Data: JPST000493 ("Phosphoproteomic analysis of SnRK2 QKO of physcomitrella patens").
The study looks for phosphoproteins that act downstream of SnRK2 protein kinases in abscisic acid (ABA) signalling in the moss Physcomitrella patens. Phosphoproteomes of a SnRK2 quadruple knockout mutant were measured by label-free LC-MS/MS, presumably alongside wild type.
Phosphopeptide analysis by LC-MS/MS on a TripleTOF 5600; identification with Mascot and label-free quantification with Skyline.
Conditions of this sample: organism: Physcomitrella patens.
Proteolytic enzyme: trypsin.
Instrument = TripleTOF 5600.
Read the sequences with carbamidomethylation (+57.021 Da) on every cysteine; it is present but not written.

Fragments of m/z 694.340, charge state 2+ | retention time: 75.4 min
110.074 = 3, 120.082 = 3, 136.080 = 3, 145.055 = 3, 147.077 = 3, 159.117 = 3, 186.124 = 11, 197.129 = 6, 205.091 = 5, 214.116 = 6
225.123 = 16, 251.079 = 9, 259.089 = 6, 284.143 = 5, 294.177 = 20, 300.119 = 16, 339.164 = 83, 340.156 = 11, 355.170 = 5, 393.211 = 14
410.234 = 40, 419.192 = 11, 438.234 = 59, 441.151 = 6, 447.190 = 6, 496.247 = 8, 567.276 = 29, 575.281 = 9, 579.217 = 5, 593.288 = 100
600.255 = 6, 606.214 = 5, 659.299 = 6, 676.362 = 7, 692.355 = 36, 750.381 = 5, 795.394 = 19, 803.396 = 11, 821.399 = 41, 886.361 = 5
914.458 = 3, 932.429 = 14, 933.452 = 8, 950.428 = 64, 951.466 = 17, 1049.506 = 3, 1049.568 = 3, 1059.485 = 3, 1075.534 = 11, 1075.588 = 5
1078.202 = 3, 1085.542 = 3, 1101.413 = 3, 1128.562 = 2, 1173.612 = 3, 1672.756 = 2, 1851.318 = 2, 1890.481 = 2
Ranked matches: {"[Gln->pyro-Glu]-QLNVEEVPSDFK": 0.99}
Modifications: cyclisation to pyroglutamate on the N-terminus
Molecular formula: C62H94N14O22
Share of listed intensity explained: 76%
Cleavages seen: 8 of 11
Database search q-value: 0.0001
Neutral mass: 1386.665 Da
Fragment ions:
593.29: y5
339.16: b3
950.43: y8
438.23: b4
821.40: y7
410.23: a4
692.36: y6
567.28: b5
294.18: y2
795.39: b7
225.12: b2
300.12: int. PSD
932.43: y8-H2O
186.12: int. NV-CO
803.40: y7-H2O
575.28: y5-H2O
496.25: y4
197.13: a2
214.12: int. NV
259.09: int. EE
120.08: immonium F
1049.51: y9